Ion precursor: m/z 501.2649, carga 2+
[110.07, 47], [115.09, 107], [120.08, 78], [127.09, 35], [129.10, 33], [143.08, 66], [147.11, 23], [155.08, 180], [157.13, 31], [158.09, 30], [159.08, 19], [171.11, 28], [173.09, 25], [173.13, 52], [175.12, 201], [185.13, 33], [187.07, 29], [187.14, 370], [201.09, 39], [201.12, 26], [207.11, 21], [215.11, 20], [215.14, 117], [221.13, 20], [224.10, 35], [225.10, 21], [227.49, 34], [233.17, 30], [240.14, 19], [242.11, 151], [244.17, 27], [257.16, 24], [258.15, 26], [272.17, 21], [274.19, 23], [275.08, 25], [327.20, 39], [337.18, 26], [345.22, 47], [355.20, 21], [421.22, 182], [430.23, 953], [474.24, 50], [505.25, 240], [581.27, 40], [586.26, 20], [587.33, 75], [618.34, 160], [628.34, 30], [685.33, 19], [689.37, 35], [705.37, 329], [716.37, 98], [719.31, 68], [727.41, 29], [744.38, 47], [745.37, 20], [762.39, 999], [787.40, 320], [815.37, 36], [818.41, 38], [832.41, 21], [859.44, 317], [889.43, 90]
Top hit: AAPGSLC(cam)AVR
Probability: 99%
Monoisotopic mass: 1000.5124 Da
Explained intensity: 67%
Bond coverage: 8 of 9
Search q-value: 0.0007
Species: Bos taurus
Neutral mass: 1000.515 Da
Order taken from the database: none
Annotated peaks: 175.12 -> y1, 274.19 -> y2, 345.22 -> y3, 505.25 -> y4, 618.34 -> y5, 705.37 -> y6, 762.39 -> y7, 859.44 -> y8, 430.23 -> y8 2+, 143.08 -> b2, 240.14 -> b3, 158.09 -> y1-NH3, 257.16 -> y2-NH3, 744.38 -> y7-H2O, 745.37 -> y7-NH3, 421.22 -> y8-H2O 2+, 115.09 -> a2, 127.09 -> internal PG-CO, 155.08 -> internal PG, 171.11 -> internal AV, 173.13 -> internal SL-CO, 201.12 -> internal SL, 224.10 -> internal PGS-H2O, 242.11 -> internal PGS, 258.15 -> internal GSL, 586.26 -> internal PGSLC(cam)A

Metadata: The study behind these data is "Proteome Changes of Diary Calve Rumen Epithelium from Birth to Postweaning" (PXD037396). The material is from Bos taurus. Sample details: strain: Holstein; material: rumen epithelium. The digesting enzyme was trypsin. Measured on Q Exactive HF (HCD).